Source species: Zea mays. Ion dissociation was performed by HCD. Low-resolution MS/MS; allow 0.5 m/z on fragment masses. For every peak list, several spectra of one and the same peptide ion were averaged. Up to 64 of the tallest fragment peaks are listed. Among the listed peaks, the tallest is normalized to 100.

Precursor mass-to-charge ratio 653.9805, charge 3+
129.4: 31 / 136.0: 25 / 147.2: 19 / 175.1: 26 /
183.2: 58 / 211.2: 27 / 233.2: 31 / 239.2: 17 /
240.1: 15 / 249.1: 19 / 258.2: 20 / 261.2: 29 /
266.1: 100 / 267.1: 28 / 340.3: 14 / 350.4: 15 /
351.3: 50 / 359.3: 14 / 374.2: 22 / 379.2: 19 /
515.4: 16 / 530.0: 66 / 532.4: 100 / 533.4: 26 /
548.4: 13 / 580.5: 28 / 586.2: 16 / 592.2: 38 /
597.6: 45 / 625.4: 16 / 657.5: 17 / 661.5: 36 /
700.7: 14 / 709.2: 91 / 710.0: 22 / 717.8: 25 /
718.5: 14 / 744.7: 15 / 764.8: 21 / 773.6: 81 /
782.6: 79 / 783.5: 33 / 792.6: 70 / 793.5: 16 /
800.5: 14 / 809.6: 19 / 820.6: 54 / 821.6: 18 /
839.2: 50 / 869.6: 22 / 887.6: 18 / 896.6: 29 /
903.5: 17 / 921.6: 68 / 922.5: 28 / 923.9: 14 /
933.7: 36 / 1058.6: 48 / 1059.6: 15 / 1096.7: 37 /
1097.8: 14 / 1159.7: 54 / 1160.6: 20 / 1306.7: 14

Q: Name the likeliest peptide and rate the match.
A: EGPLEQFTHEMEPFLR
Match confidence: 99%

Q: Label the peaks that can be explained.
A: y1 at 175.1; y4 at 532.4; y5 at 661.5; y6 at 792.6; y7 at 921.6; y8 at 1058.6; y8++ at 530.0; y9 at 1159.7; y9++ at 580.5; y10 at 1306.7; y11++ at 717.8; y12++ at 782.6; y13++ at 839.2; y14++ at 887.6; y14+++ at 592.2; y4-NH3 at 515.4; y7-H2O at 903.5; b4-H2O at 379.2; y4 iso1 at 533.4; y6 iso1 at 793.5; y7 iso1 at 922.5; y8 iso1 at 1059.6; y9 iso1 at 1160.6

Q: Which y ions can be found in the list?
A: y1, y4, y5, y6, y7, y8, y9, y10, y11, y12, y13 and y14.